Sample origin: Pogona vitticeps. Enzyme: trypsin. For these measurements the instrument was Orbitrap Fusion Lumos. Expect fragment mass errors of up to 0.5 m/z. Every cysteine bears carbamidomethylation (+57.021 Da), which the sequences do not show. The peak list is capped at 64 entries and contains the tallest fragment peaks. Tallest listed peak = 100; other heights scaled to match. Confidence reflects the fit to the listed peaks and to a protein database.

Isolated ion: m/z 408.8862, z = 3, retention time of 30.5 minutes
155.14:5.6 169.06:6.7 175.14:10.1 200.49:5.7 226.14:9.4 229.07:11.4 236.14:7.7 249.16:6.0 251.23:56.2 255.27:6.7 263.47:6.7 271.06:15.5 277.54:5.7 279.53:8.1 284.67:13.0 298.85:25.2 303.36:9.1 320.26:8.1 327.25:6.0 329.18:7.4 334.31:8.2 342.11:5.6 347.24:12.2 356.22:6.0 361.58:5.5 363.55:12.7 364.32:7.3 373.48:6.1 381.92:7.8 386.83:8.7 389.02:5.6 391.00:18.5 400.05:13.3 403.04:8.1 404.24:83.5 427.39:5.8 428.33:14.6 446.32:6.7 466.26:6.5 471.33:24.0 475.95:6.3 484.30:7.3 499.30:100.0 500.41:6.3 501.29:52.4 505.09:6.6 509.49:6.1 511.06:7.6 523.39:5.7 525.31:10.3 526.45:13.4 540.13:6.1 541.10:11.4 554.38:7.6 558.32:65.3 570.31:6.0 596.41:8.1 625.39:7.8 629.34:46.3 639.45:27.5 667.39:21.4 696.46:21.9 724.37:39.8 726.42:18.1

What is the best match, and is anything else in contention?
GRDVAPAGPGATR
Confidence: secure, 99%

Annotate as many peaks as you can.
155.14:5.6 [?] 169.06:6.7 [?] 175.14:10.1 [y1] 200.49:5.7 [?] 226.14:9.4 [?] 229.07:11.4 [?] 236.14:7.7 [?] 249.16:6.0 [?] 251.23:56.2 [y5^2] 255.27:6.7 [?] 263.47:6.7 [?] 271.06:15.5 [?] 277.54:5.7 [?] 279.53:8.1 [y6^2] 284.67:13.0 [?] 298.85:25.2 [b6^2] 303.36:9.1 [?] 320.26:8.1 [?] 327.25:6.0 [?] 329.18:7.4 [?] 334.31:8.2 [b7^2] 342.11:5.6 [?] 347.24:12.2 [y3] 356.22:6.0 [?] 361.58:5.5 [?] 363.55:12.7 [?] 364.32:7.3 [?] 373.48:6.1 [?] 381.92:7.8 [?] 386.83:8.7 [?] 389.02:5.6 [?] 391.00:18.5 [?] 400.05:13.3 [?] 403.04:8.1 [?] 404.24:83.5 [y4] 427.39:5.8 [?] 428.33:14.6 [b4] 446.32:6.7 [?] 466.26:6.5 [?] 471.33:24.0 [a5] 475.95:6.3 [?] 484.30:7.3 [y5-NH3] 499.30:100.0 [b5] 500.41:6.3 [b5 isotope] 501.29:52.4 [y5] 505.09:6.6 [?] 509.49:6.1 [?] 511.06:7.6 [?] 523.39:5.7 [?] 525.31:10.3 [?] 526.45:13.4 [?] 540.13:6.1 [?] 541.10:11.4 [?] 554.38:7.6 [?] 558.32:65.3 [y6] 570.31:6.0 [?] 596.41:8.1 [b6] 625.39:7.8 [?] 629.34:46.3 [y7] 639.45:27.5 [?] 667.39:21.4 [b7] 696.46:21.9 [?] 724.37:39.8 [b8] 726.42:18.1 [y8]